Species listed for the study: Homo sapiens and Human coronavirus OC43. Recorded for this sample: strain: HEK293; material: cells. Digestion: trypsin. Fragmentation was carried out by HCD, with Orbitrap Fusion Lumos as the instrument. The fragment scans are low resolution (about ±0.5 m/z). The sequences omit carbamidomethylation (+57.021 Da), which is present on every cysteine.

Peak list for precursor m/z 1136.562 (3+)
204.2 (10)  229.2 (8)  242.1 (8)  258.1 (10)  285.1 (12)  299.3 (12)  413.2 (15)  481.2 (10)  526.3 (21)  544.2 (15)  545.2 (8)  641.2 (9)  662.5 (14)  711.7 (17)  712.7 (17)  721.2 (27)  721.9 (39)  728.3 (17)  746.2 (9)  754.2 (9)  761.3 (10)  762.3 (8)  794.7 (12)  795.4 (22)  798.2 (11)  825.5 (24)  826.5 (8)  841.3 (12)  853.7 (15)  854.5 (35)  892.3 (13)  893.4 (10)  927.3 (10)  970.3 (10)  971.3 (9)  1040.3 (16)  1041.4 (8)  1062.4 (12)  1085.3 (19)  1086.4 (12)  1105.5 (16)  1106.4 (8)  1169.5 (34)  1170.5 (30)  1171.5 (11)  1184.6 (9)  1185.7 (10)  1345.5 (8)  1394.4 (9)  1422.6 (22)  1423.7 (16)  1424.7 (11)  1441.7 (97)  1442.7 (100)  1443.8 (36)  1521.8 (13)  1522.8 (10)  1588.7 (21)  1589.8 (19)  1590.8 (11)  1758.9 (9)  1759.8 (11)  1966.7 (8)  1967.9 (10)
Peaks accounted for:
413.2	y3
526.3	y4
641.2	y5
728.3	y6
841.3	y7
970.3	y8
1085.3	y9
1588.7	y13
1758.9	y15
927.3	b8
1040.3	b9
1169.5	b10
662.5	b12++
1422.6	b13
711.7	b13++
1521.8	b14
761.3	b14++
825.5	b15++
258.1	y2-H2O
1184.6	y10 or y21++
1441.7	y12 or b26++
1041.4	b9 isotope
1086.4	y9 isotope
1170.5	b10 isotope
1423.7	b13 isotope
1522.8	b14 isotope
1589.8	y13 isotope
1759.8	y15 isotope
Top hit: TGM[Oxidation]LEELHLEPGVVQGLFPCVDELSDIHTR
Match confidence: 0.99
Other contenders: none
Elemental formula: C148H235N39O49S2; Monoisotopic mass: 3406.6537 Da; Cleavages seen: 15 of 29; Protein: Rho guanine nucleotide exchange factor 2 (ARHGEF2, Q92974); Location: 263-292; Precursor neutral mass: 3406.664 Da